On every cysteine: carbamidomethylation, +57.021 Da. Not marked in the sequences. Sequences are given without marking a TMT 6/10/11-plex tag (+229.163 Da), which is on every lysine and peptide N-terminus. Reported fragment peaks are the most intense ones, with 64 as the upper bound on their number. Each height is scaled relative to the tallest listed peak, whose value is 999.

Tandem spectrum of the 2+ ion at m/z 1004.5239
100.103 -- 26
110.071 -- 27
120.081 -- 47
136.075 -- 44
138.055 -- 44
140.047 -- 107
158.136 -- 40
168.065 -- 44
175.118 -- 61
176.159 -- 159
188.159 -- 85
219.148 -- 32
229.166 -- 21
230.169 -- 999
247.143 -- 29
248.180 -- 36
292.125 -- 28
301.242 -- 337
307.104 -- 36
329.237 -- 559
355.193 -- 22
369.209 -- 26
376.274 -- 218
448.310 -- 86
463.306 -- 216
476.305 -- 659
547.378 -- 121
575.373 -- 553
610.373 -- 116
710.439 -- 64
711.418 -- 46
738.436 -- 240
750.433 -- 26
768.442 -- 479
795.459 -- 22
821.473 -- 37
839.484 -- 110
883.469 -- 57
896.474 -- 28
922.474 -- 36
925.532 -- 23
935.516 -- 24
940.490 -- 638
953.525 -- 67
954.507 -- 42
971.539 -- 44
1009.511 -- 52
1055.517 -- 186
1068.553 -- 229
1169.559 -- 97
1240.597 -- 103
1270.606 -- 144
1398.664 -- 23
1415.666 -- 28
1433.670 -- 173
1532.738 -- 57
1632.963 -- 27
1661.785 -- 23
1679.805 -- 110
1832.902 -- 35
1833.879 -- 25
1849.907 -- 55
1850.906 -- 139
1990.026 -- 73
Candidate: VFVYTNN(deam)GDGTFSK [99%]
Mods: deamidation on N7
Molecular formula: C86[13C]8H140N18[15N]2O28
Precursor mass error: -1.1 ppm
Share of listed intensity explained: 84%
Protein's organism: Nematostella vectensis
Neutral mass: 2007.033 Da
Peak labels: {"120.081": "imm(F)", "136.075": "imm(Y)", "219.148": "internal FV-CO", "230.169": "intact tag", "247.143": "internal FV", "301.242": "a1", "329.237": "b1", "376.274": "y1", "448.310": "a2", "463.306": "y2", "476.305": "b2", "547.378": "a3", "575.373": "b3", "610.373": "y3", "710.439": "a4", "711.418": "y4", "738.436": "b4", "750.433": "y5-H2O", "768.442": "y5", "821.473": "b5-H2O", "839.484": "b5", "883.469": "y6", "922.474": "y7-H2O", "925.532": "a6", "935.516": "b6-H2O", "940.490": "y7", "953.525": "b6", "1055.517": "y8", "1068.553": "b7", "1169.559": "y9", "1240.597": "b9", "1270.606": "y10", "1398.664": "b11", "1415.666": "y11-H2O", "1433.670": "y11", "1532.738": "y12", "1661.785": "y13-H2O", "1679.805": "y13"}

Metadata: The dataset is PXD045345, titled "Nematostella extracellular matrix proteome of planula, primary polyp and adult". Taxon: Nematostella vectensis. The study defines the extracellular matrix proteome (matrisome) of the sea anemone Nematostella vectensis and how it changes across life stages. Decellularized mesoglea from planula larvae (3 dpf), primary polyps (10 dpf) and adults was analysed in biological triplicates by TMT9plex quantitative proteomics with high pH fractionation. Conditions of this sample: material: decellularized mesoglea (extracellular matrix). Peptides were produced with trypsin as the protease. MS used: Q Exactive.